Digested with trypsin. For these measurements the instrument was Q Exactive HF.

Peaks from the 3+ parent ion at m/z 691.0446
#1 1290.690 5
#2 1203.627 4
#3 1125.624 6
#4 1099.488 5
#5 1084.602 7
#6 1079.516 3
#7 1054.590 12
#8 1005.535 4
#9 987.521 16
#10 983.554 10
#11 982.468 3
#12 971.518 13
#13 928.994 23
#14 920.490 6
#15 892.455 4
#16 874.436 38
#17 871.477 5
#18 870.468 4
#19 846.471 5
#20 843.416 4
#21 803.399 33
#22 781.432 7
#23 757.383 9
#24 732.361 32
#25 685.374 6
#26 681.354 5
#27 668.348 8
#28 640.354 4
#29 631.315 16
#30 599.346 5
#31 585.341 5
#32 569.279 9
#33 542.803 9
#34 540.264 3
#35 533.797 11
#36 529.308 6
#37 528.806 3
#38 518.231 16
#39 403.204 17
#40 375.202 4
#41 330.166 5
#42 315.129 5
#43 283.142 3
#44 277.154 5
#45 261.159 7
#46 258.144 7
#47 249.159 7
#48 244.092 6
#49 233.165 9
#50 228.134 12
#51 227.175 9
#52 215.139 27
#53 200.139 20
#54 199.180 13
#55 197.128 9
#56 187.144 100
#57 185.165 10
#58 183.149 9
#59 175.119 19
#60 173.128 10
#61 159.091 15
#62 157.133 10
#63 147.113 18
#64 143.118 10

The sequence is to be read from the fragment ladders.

The precursor sits at m/z 691.0446 with charge 3+, so the neutral mass is 2070.112 Da.

In the y series, reading runs from the C-terminus and begins at water plus a proton (19.018):
y1 175.119: +156.101 = R
y3 403.204: +228.085 = a gap that could be M + P, or N + N
y4 518.231: +115.027 = D
y5 631.315: +113.084 = L/I
y6 732.361: +101.046 = T
y7 803.399: +71.038 = A
y8 874.436: +71.037 = A
y9 987.521: +113.085 = L/I
End of the y ladder to MH+: 1083.60 = residues left unassigned

Beginning at a proton (1.007), read the b ions from the N-terminus:
b2 215.139: +214.132 = a gap that could be L/I + T
b3 330.166: +115.027 = D
b ion 843.416: +513.250 = residues left unassigned
b ion 971.518: +128.102 = K
b ion 1084.602: +113.084 = L/I

Putting the steps together: <gap 214.132>D<gap 513.250>KLLAATLD<gap 228.085>R. This is not a full sequence. I and L are not distinguished.

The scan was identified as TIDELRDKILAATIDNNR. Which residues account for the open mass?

TI accounts for the 214.132 gap (calc. 214.132).
ELRD accounts for the 513.250 gap (calc. 513.255).
NN accounts for the 228.085 gap (calc. 228.086).
The peptide's calculated mass is 2070.107 Da.

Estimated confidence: very high, 99%
Assigned peaks: 187.144 = a2 | 874.436 = y8 | 803.399 = y7 | 732.361 = y6 | 215.139 = b2 | 928.994 = y16^2 | 175.119 = y1 | 403.204 = y3 | 631.315 = y5 | 987.521 = y9 | 518.231 = y4 | 971.518 = b8 | 199.180 = internal IL-28 | 533.797 = b9-18^2 | 197.128 = b2-18 | 227.175 = internal IL | 542.803 = b9^2 | 1084.602 = b9 | 330.166 = b3 | 871.477 = y15^2 | 599.346 = b10^2 | 843.416 = b7